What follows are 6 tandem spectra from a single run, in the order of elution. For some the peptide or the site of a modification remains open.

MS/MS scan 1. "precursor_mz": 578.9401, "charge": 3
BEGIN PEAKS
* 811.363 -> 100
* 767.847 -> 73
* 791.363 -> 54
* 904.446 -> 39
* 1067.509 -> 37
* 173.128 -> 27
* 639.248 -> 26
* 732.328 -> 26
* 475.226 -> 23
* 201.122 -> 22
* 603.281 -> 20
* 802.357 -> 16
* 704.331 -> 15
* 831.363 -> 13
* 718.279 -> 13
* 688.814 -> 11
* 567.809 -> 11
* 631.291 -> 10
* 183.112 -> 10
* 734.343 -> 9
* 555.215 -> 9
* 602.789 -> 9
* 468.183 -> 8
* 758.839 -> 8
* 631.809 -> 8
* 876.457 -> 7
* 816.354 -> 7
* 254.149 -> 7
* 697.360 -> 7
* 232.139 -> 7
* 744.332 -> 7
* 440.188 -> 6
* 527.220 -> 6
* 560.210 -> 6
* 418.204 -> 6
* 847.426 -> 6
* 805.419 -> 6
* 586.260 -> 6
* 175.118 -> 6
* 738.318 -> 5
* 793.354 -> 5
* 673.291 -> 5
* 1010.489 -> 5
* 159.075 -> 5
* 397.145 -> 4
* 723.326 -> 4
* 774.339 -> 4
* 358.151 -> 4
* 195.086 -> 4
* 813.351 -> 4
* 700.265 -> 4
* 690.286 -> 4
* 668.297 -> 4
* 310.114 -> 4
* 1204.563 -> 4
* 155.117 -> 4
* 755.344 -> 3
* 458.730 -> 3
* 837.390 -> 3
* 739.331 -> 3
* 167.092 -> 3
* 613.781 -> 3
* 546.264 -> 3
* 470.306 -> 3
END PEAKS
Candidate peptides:
1) LSASDGHYISTQGE(+57.02)GR | very likely
Theoretical neutral mass: 1733.7969 Da | Error: +0.9 ppm
Fragment assignments:
BEGIN PEAKS
* 811.363 -> 100 [y15 2+]
* 767.847 -> 73 [y14 2+]
* 791.363 -> 54 [y7]
* 904.446 -> 39 [y8]
* 1067.509 -> 37 [y9]
* 173.128 -> 27 [a2]
* 639.248 -> 26 [none]
* 732.328 -> 26 [y13 2+]
* 475.226 -> 23 [y4]
* 201.122 -> 22 [b2]
* 603.281 -> 20 [y5]
* 802.357 -> 16 [y15-H2O 2+]
* 704.331 -> 15 [y6]
* 831.363 -> 13 [b8]
* 718.279 -> 13 [none]
* 688.814 -> 11 [y12 2+]
* 567.809 -> 11 [none]
* 631.291 -> 10 [y11 2+]
* 183.112 -> 10 [b2-H2O]
* 734.343 -> 9 [none]
* 555.215 -> 9 [none]
* 602.789 -> 9 [y10 2+]
* 468.183 -> 8 [none]
* 758.839 -> 8 [y14-H2O 2+]
* 631.809 -> 8 [none]
* 876.457 -> 7 [none]
* 816.354 -> 7 [none]
* 254.149 -> 7 [b3-H2O]
* 697.360 -> 7 [none]
* 232.139 -> 7 [y2]
* 744.332 -> 7 [none]
* 440.188 -> 6 [none]
* 527.220 -> 6 [none]
* 560.210 -> 6 [none]
* 418.204 -> 6 [y3]
* 847.426 -> 6 [none]
* 805.419 -> 6 [none]
* 586.260 -> 6 [y5-NH3]
* 175.118 -> 6 [y1]
* 738.318 -> 5 [none]
* 793.354 -> 5 [none]
* 673.291 -> 5 [none]
* 1010.489 -> 5 [none]
* 159.075 -> 5 [int SA]
* 397.145 -> 4 [int SDGH]
* 723.326 -> 4 [y13-H2O 2+]
* 774.339 -> 4 [y7-NH3]
* 358.151 -> 4 [int GHY]
* 195.086 -> 4 [int GH]
* 813.351 -> 4 [b8-H2O]
* 700.265 -> 4 [none]
* 690.286 -> 4 [none]
* 668.297 -> 4 [b7]
* 310.114 -> 4 [int DGH]
* 1204.563 -> 4 [y10]
* 155.117 -> 4 [none]
* 755.344 -> 3 [none]
* 458.730 -> 3 [none]
* 837.390 -> 3 [none]
* 739.331 -> 3 [none]
* 167.092 -> 3 [int GH-CO]
* 613.781 -> 3 [none]
* 546.264 -> 3 [none]
* 470.306 -> 3 [none]
END PEAKS

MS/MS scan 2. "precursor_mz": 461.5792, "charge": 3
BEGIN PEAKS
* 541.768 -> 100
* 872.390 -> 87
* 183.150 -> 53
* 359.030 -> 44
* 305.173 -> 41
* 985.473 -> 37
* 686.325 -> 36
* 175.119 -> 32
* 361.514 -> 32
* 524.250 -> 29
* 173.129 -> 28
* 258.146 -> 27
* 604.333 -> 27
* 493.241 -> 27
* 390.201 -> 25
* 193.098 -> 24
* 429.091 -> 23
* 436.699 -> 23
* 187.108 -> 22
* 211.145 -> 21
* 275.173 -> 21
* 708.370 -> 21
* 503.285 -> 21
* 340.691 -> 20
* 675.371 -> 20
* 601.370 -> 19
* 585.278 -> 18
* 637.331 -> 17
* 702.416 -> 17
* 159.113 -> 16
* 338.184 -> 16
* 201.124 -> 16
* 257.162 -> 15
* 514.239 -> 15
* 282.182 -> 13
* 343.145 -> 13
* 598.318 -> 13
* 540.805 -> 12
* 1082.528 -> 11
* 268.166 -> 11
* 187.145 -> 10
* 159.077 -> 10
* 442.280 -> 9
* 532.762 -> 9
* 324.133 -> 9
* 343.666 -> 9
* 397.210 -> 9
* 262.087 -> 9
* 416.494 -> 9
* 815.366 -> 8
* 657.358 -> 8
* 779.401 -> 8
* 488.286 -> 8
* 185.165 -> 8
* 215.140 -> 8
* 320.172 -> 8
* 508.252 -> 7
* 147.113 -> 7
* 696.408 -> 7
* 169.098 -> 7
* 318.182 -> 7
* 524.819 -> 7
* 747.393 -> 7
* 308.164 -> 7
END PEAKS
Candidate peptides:
1) VSLPLGETASHDR as its M+1 isotope | very likely
Theoretical neutral mass: 1380.6997 Da
Fragment assignments:
BEGIN PEAKS
* 541.768 -> 100 [y10 2+]
* 872.390 -> 87 [y8]
* 183.150 -> 53 [none]
* 359.030 -> 44 [none]
* 305.173 -> 41 [none]
* 985.473 -> 37 [y9]
* 686.325 -> 36 [y6]
* 175.119 -> 32 [y1]
* 361.514 -> 32 [y10 3+]
* 524.250 -> 29 [none]
* 173.129 -> 28 [none]
* 258.146 -> 27 [none]
* 604.333 -> 27 [none]
* 493.241 -> 27 [y9 2+]
* 390.201 -> 25 [none]
* 193.098 -> 24 [none]
* 429.091 -> 23 [none]
* 436.699 -> 23 [y8 2+]
* 187.108 -> 22 [b2]
* 211.145 -> 21 [none]
* 275.173 -> 21 [none]
* 708.370 -> 21 [none]
* 503.285 -> 21 [none]
* 340.691 -> 20 [none]
* 675.371 -> 20 [none]
* 601.370 -> 19 [none]
* 585.278 -> 18 [y5]
* 637.331 -> 17 [none]
* 702.416 -> 17 [none]
* 159.113 -> 16 [a2]
* 338.184 -> 16 [none]
* 201.124 -> 16 [none]
* 257.162 -> 15 [none]
* 514.239 -> 15 [y4]
* 282.182 -> 13 [b3-H2O]
* 343.145 -> 13 [none]
* 598.318 -> 13 [none]
* 540.805 -> 12 [none]
* 1082.528 -> 11 [y10]
* 268.166 -> 11 [int PLG]
* 187.145 -> 10 [none]
* 159.077 -> 10 [none]
* 442.280 -> 9 [none]
* 532.762 -> 9 [y10-H2O 2+]
* 324.133 -> 9 [none]
* 343.666 -> 9 [y6 2+]
* 397.210 -> 9 [int PLGE]
* 262.087 -> 9 [none]
* 416.494 -> 9 [none]
* 815.366 -> 8 [y7]
* 657.358 -> 8 [none]
* 779.401 -> 8 [none]
* 488.286 -> 8 [none]
* 185.165 -> 8 [none]
* 215.140 -> 8 [none]
* 320.172 -> 8 [none]
* 508.252 -> 7 [none]
* 147.113 -> 7 [none]
* 696.408 -> 7 [none]
* 169.098 -> 7 [b2-H2O]
* 318.182 -> 7 [none]
* 524.819 -> 7 [none]
* 747.393 -> 7 [none]
* 308.164 -> 7 [none]
END PEAKS

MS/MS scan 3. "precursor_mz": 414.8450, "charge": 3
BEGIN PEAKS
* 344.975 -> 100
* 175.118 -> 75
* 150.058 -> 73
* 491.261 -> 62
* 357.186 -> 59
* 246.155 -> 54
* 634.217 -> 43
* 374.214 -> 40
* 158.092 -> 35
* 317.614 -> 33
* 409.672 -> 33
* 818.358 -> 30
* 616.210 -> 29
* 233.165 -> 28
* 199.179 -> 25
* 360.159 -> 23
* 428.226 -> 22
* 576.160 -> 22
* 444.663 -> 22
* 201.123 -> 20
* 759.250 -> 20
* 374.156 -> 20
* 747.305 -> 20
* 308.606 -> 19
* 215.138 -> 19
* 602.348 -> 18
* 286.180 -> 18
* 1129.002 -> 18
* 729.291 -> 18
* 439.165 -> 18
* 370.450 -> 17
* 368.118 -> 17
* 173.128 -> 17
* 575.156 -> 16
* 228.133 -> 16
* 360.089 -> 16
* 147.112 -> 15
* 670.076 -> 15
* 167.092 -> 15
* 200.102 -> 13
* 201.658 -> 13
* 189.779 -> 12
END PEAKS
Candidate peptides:
1) EHHDDLAQFM | likely
Fragment assignments:
BEGIN PEAKS
* 344.975 -> 100 [none]
* 175.118 -> 75 [none]
* 150.058 -> 73 [y1]
* 491.261 -> 62 [none]
* 357.186 -> 59 [none]
* 246.155 -> 54 [none]
* 634.217 -> 43 [b5]
* 374.214 -> 40 [none]
* 158.092 -> 35 [none]
* 317.614 -> 33 [b5 2+]
* 409.672 -> 33 [b7 2+]
* 818.358 -> 30 [none]
* 616.210 -> 29 [b5-H2O]
* 233.165 -> 28 [none]
* 199.179 -> 25 [none]
* 360.159 -> 23 [none]
* 428.226 -> 22 [none]
* 576.160 -> 22 [none]
* 444.663 -> 22 [none]
* 201.123 -> 20 [none]
* 759.250 -> 20 [none]
* 374.156 -> 20 [b6 2+]
* 747.305 -> 20 [b6]
* 308.606 -> 19 [b5-H2O 2+]
* 215.138 -> 19 [none]
* 602.348 -> 18 [none]
* 286.180 -> 18 [none]
* 1129.002 -> 18 [none]
* 729.291 -> 18 [b6-H2O]
* 439.165 -> 18 [none]
* 370.450 -> 17 [none]
* 368.118 -> 17 [int HDD]
* 173.128 -> 17 [none]
* 575.156 -> 16 [none]
* 228.133 -> 16 [none]
* 360.089 -> 16 [none]
* 147.112 -> 15 [none]
* 670.076 -> 15 [none]
* 167.092 -> 15 [none]
* 200.102 -> 13 [none]
* 201.658 -> 13 [none]
* 189.779 -> 12 [none]
END PEAKS

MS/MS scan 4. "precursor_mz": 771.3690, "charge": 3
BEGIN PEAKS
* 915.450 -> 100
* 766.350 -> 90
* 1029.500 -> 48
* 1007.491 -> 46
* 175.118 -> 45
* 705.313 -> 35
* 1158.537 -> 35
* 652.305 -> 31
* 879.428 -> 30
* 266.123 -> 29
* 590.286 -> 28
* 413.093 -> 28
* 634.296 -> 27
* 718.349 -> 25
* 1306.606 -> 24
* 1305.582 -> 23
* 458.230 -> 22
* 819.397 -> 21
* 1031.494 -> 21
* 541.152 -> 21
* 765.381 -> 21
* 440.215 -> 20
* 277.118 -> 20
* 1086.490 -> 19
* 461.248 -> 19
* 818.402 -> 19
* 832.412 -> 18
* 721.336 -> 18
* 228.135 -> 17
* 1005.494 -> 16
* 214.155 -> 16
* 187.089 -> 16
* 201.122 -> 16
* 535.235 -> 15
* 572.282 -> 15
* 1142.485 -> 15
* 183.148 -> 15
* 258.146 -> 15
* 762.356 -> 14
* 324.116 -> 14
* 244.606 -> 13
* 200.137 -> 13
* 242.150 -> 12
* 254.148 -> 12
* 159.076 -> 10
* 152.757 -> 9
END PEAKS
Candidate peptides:
1) AH(+57.02)AESVNLQFENPLDENTAR | toss-up
2) (+57.02)-AHAESVNLQFENPLDENTAR | long shot
Fragment assignments (top candidate):
BEGIN PEAKS
* 915.450 -> 100 [y8]
* 766.350 -> 90 [b7]
* 1029.500 -> 48 [y9]
* 1007.491 -> 46 [b9]
* 175.118 -> 45 [y1]
* 705.313 -> 35 [y6]
* 1158.537 -> 35 [y10]
* 652.305 -> 31 [b6]
* 879.428 -> 30 [b8]
* 266.123 -> 29 [b2]
* 590.286 -> 28 [y5]
* 413.093 -> 28 [none]
* 634.296 -> 27 [b6-H2O]
* 718.349 -> 25 [none]
* 1306.606 -> 24 [none]
* 1305.582 -> 23 [y11]
* 458.230 -> 22 [y8 2+]
* 819.397 -> 21 [none]
* 1031.494 -> 21 [none]
* 541.152 -> 21 [none]
* 765.381 -> 21 [none]
* 440.215 -> 20 [b8 2+]
* 277.118 -> 20 [b5 2+]
* 1086.490 -> 19 [none]
* 461.248 -> 19 [y4]
* 818.402 -> 19 [y7]
* 832.412 -> 18 [none]
* 721.336 -> 18 [none]
* 228.135 -> 17 [int NL]
* 1005.494 -> 16 [none]
* 214.155 -> 16 [int LQ-CO]
* 187.089 -> 16 [none]
* 201.122 -> 16 [none]
* 535.235 -> 15 [none]
* 572.282 -> 15 [y5-H2O]
* 1142.485 -> 15 [none]
* 183.148 -> 15 [none]
* 258.146 -> 15 [none]
* 762.356 -> 14 [none]
* 324.116 -> 14 [none]
* 244.606 -> 13 [none]
* 200.137 -> 13 [int NL-CO]
* 242.150 -> 12 [int LQ]
* 254.148 -> 12 [none]
* 159.076 -> 10 [none]
* 152.757 -> 9 [none]
END PEAKS

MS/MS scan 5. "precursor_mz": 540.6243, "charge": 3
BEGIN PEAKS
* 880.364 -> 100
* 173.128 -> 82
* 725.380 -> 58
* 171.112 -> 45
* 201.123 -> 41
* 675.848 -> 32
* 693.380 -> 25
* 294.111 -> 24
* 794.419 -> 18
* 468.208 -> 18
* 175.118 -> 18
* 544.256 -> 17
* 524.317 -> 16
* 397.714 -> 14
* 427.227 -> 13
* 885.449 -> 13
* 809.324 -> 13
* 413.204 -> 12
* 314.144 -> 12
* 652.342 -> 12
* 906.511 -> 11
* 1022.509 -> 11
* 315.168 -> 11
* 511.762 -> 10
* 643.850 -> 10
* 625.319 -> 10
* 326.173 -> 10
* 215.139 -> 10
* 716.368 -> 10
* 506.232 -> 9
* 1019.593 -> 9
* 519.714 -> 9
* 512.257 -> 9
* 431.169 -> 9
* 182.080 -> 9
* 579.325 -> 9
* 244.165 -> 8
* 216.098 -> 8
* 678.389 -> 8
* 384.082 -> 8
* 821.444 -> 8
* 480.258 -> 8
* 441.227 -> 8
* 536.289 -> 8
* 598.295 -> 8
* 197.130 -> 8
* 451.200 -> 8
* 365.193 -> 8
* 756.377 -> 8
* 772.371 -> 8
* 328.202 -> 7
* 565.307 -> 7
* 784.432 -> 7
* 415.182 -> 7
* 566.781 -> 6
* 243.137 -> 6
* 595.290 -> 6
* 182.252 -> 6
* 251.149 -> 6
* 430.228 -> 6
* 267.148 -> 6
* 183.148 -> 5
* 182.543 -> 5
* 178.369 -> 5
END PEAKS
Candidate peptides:
1) AVVTNLHLLDLHM(+15.99)Q | near certain
Theoretical neutral mass: 1618.8501 Da | Error: +0.6 ppm
Fragment assignments:
BEGIN PEAKS
* 880.364 -> 100 [none]
* 173.128 -> 82 [none]
* 725.380 -> 58 [y12 2+]
* 171.112 -> 45 [b2]
* 201.123 -> 41 [none]
* 675.848 -> 32 [y11 2+]
* 693.380 -> 25 [y12-CH4SO 2+]
* 294.111 -> 24 [y2]
* 794.419 -> 18 [none]
* 468.208 -> 18 [none]
* 175.118 -> 18 [none]
* 544.256 -> 17 [y4]
* 524.317 -> 16 [none]
* 397.714 -> 14 [none]
* 427.227 -> 13 [none]
* 885.449 -> 13 [y7]
* 809.324 -> 13 [none]
* 413.204 -> 12 [none]
* 314.144 -> 12 [none]
* 652.342 -> 12 [none]
* 906.511 -> 11 [none]
* 1022.509 -> 11 [y8]
* 315.168 -> 11 [int VTN]
* 511.762 -> 10 [y8 2+]
* 643.850 -> 10 [y11-CH4SO 2+]
* 625.319 -> 10 [y10 2+]
* 326.173 -> 10 [none]
* 215.139 -> 10 [none]
* 716.368 -> 10 [y12-H2O 2+]
* 506.232 -> 9 [none]
* 1019.593 -> 9 [none]
* 519.714 -> 9 [none]
* 512.257 -> 9 [none]
* 431.169 -> 9 [y3]
* 182.080 -> 9 [none]
* 579.325 -> 9 [none]
* 244.165 -> 8 [none]
* 216.098 -> 8 [none]
* 678.389 -> 8 [none]
* 384.082 -> 8 [none]
* 821.444 -> 8 [none]
* 480.258 -> 8 [y4-CH4SO]
* 441.227 -> 8 [none]
* 536.289 -> 8 [none]
* 598.295 -> 8 [none]
* 197.130 -> 8 [none]
* 451.200 -> 8 [none]
* 365.193 -> 8 [int NLH]
* 756.377 -> 8 [none]
* 772.371 -> 8 [y6]
* 328.202 -> 7 [none]
* 565.307 -> 7 [none]
* 784.432 -> 7 [none]
* 415.182 -> 7 [none]
* 566.781 -> 6 [none]
* 243.137 -> 6 [none]
* 595.290 -> 6 [none]
* 182.252 -> 6 [none]
* 251.149 -> 6 [none]
* 430.228 -> 6 [none]
* 267.148 -> 6 [none]
* 183.148 -> 5 [none]
* 182.543 -> 5 [none]
* 178.369 -> 5 [none]
END PEAKS

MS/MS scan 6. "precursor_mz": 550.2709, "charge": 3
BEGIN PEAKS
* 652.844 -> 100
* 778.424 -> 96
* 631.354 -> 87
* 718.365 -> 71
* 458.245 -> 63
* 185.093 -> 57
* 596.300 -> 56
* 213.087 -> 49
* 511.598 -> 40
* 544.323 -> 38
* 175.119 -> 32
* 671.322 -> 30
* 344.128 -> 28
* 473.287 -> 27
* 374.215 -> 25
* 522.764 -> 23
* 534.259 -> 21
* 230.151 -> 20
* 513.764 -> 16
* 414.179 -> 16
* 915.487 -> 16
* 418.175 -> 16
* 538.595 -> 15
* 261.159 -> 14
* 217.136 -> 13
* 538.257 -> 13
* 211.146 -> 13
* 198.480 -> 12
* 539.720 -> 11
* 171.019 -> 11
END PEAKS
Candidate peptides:
1) DPMLFEHFSAVAQR as its M+1 isotope | near certain
Theoretical neutral mass: 1646.7875 Da
Fragment assignments:
BEGIN PEAKS
* 652.844 -> 100 [y11 2+]
* 778.424 -> 96 [y7]
* 631.354 -> 87 [y6]
* 718.365 -> 71 [y12 2+]
* 458.245 -> 63 [y8 2+]
* 185.093 -> 57 [a2]
* 596.300 -> 56 [y10 2+]
* 213.087 -> 49 [b2]
* 511.598 -> 40 [y13 3+]
* 544.323 -> 38 [y5]
* 175.119 -> 32 [y1]
* 671.322 -> 30 [none]
* 344.128 -> 28 [b3]
* 473.287 -> 27 [y4]
* 374.215 -> 25 [y3]
* 522.764 -> 23 [y9 2+]
* 534.259 -> 21 [none]
* 230.151 -> 20 [none]
* 513.764 -> 16 [y9-H2O 2+]
* 414.179 -> 16 [int FEH]
* 915.487 -> 16 [y8]
* 418.175 -> 16 [none]
* 538.595 -> 15 [none]
* 261.159 -> 14 [int LF]
* 217.136 -> 13 [none]
* 538.257 -> 13 [none]
* 211.146 -> 13 [none]
* 198.480 -> 12 [none]
* 539.720 -> 11 [none]
* 171.019 -> 11 [none]
END PEAKS

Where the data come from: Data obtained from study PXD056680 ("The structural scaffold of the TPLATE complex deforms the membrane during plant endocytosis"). The sample is from Arabidopsis thaliana. The study determines the structure and flexibility of the plant TPLATE endocytic complex by integrative structural approaches including crosslinking mass spectrometry. Purified TPLATE complex crosslinked with DSSO in solution, reduced, alkylated, Trypsin/LysC digested; nanoLC on 50 cm μPAC C18 column, Orbitrap Fusion Lumos data-dependent acquisition with stepped HCD. Proteolysis: trypsin.